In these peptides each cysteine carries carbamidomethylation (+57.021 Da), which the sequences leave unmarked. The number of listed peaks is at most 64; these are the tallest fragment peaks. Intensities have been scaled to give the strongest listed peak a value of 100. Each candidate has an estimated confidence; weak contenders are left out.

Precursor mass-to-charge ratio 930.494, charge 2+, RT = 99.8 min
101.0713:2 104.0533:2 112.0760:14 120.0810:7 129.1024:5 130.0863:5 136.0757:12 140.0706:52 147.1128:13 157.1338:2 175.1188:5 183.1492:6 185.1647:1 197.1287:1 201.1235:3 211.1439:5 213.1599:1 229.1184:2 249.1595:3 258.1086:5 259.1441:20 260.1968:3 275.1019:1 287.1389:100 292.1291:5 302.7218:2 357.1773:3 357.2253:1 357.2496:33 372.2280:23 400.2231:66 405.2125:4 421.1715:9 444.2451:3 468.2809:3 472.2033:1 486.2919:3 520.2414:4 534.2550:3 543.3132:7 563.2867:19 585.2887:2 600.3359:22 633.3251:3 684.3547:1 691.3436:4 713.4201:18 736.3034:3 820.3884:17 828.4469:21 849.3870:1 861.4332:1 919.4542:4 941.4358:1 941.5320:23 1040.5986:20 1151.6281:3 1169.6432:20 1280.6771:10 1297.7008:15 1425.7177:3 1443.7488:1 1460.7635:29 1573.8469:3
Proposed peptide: [Acetyl]-PFIYQEVIDLGGEPIK
Confidence: 99%
Modifications: acetylation on the N-terminus | Elemental formula: C88H134N18O26 | Monoisotopic mass: 1858.9717 Da | Explained intensity: 94% | Order not shown by the fragments: none
Interpreted peaks: 101.0713 is imm. Q, 112.0760 is a1, 120.0810 is imm. F, 129.1024 is y1-H2O, 130.0863 is y1-NH3, 136.0757 is imm. Y, 140.0706 is b1, 147.1128 is y1, 183.1492 is internal PI-CO, 185.1647 is internal VI-CO, 201.1235 is internal EV-CO, 211.1439 is internal PI, 213.1599 is internal VI, 229.1184 is internal EV, 258.1086 is internal QE, 259.1441 is a2, 260.1968 is y2, 287.1389 is b2, 292.1291 is internal YQ, 357.1773 is internal QEV, 357.2496 is y3, 372.2280 is a3, 400.2231 is b3, 405.2125 is internal IYQ, 421.1715 is internal YQE, 468.2809 is y4-H2O, 486.2919 is y4, 520.2414 is internal YQEV, 534.2550 is internal IYQE, 543.3132 is y5, 563.2867 is b4, 600.3359 is y6, 691.3436 is b5, 713.4201 is y7, 820.3884 is b6, 828.4469 is y8, 919.4542 is b7, 941.5320 is y9, 1040.5986 is y10, 1151.6281 is y11-H2O, 1169.6432 is y11, 1280.6771 is y12-NH3, 1297.7008 is y12, 1443.7488 is y13-NH3, 1460.7635 is y13, 1573.8469 is y14

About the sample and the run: The biological material was derived from Homo sapiens. Conditions of this sample: material: saliva; clinical group: healthy; fraction: 7. The protein sample was treated with trypsin for digestion. The spectra were recorded with HCD fragmentation.